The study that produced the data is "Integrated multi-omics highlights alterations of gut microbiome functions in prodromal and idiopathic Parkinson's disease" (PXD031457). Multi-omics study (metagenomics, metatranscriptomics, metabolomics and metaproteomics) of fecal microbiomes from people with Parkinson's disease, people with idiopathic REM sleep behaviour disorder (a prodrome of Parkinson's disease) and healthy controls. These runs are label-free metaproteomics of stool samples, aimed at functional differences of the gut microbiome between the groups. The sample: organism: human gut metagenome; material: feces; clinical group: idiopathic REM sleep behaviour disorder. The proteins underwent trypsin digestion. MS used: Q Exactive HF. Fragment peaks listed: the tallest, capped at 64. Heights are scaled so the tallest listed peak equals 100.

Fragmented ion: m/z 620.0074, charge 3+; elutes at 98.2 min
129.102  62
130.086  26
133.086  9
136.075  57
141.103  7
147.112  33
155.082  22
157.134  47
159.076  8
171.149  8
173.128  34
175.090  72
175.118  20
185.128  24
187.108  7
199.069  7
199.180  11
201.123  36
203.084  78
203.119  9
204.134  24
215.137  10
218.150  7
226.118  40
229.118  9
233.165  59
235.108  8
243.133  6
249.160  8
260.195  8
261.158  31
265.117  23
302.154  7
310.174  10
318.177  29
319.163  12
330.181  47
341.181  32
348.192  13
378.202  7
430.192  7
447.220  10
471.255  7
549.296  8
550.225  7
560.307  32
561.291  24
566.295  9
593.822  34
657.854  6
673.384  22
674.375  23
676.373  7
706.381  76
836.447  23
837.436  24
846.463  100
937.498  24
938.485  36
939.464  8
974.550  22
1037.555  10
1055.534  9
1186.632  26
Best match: LFSVPGAPDKPTVSSVTR
Estimated confidence: secure, 99%
Molecular formula: C83H136N22O26
Calculated mass: 1856.9996 Da
Precursor mass error: +0.4 ppm
Matched intensity: 34%
Backbone bonds with an ion: 9 of 17
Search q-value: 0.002
Stretches of unproven order: L1-F2, G6-A7, P8-D9, P11-V13, S14-T17
Marked peaks: 175.118 is y1, 549.296 is y5, 846.463 is y8, 974.550 is y9, 1186.632 is y11, 593.822 is y11²⁺, 657.854 is y13²⁺, 706.381 is y14²⁺, 261.158 is b2, 348.192 is b3, 330.181 is b3-H2O, 233.165 is a2, 226.118 is int PGA, 341.181 is int PDK